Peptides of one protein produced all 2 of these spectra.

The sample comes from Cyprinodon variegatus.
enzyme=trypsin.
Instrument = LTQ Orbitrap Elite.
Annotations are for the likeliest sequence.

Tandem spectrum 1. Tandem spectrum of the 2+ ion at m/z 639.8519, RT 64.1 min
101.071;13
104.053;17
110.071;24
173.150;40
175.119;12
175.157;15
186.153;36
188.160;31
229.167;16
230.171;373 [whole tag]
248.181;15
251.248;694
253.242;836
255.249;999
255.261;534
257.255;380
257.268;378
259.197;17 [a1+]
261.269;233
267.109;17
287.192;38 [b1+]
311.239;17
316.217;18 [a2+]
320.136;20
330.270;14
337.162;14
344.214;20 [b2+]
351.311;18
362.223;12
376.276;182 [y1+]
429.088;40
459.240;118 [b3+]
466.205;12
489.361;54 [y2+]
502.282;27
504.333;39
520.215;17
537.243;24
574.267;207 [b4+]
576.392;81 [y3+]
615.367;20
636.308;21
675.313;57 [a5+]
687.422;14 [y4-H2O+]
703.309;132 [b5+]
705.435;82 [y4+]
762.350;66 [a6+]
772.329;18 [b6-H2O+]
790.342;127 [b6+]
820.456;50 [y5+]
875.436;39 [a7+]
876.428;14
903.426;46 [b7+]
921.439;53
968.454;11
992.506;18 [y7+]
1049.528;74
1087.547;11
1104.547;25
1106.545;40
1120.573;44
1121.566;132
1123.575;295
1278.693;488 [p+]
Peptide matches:
- (tmt)-GGN(deam)DESLK(tmt), very high

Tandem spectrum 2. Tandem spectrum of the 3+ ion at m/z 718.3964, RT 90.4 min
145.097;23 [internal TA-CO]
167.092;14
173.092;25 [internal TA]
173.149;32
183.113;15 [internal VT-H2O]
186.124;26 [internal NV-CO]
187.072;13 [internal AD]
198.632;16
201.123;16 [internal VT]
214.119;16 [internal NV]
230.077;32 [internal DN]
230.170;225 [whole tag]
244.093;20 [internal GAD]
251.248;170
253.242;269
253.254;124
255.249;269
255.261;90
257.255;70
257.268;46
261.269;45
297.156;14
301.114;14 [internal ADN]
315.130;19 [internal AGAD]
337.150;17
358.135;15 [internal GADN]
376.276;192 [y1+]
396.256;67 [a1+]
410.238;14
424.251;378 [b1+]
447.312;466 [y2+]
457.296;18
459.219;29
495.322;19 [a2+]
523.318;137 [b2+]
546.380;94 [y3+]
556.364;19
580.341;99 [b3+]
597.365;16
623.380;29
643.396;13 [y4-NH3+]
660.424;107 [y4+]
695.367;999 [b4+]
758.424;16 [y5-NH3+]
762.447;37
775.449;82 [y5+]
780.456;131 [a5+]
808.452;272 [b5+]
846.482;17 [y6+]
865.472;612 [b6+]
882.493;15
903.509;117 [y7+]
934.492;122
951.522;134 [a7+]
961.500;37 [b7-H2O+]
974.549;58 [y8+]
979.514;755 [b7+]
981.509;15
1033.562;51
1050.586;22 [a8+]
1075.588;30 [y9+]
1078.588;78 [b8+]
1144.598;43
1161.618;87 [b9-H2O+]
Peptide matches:
- (tmt)-H(cam)VGDLGNVTAGADNVAK(tmt), high

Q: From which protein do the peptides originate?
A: Superoxide dismutase [Cu-Zn] (A0A3Q2EED7).

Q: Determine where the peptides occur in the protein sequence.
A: HVGDLGNVTAGADNVAK (81-97), GGNDESLK (130-137).

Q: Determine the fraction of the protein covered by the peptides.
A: 16% (25 of 154 residues).